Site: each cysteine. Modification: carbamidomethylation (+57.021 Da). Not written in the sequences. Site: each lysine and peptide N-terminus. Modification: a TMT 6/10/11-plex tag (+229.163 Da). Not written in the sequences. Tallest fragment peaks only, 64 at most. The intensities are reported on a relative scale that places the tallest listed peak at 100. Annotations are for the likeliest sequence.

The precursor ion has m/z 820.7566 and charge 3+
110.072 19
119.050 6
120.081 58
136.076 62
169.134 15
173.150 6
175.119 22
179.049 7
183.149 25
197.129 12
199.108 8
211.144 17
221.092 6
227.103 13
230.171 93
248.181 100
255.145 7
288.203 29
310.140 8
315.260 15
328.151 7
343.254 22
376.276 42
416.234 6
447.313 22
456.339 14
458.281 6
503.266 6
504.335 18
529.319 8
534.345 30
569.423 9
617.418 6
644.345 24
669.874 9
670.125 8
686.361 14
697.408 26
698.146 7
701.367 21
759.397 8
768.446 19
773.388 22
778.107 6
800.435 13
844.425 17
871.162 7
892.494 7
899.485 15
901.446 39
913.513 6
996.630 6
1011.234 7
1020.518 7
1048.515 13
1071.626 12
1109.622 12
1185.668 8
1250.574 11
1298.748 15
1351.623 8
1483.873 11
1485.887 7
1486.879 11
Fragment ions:
- y1 +K, 376.276
- y2 +A, 447.313
- y3 +S, 534.345
- y4 +Y, 697.408
- y5 +A, 768.446
- y6 +M, 899.485
- y8 +PI, 1109.622
- b2 +DA, 416.234
- b3 +L, 529.319
- b4 +D, 644.345
- b5 +E, 773.388
- b6 +A, 844.425
- b7 +G, 901.446
- b8 +F, 1048.515
- b10 +SD, 1250.574
- b11 +T, 1351.623
- a8, 1020.518
- immonium F, 120.081
- immonium Y, 136.076
- intact tag, 230.171
Interpretation: DALDEAGFSDTPIMAYSAK
Confidence: very strong
Runners-up: none found
PTMs: only the fixed ones; Calculated monoisotopic mass: 2459.2296 Da; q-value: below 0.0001; Protein match: Delta-aminolevulinic acid dehydratase (hemB, P43087)

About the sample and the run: Taxon: Synechococcus elongatus PCC 7942 = FACHB-805. The sample: strain: PCC 7942; method: TMT labelling, nanoLC-MS/MS Q Exactive HF-X, HCD DDA; mixed conditions: uninduced, 2 h induced, 4 h induced degron system (3 replicates each). The digestion used trypsin.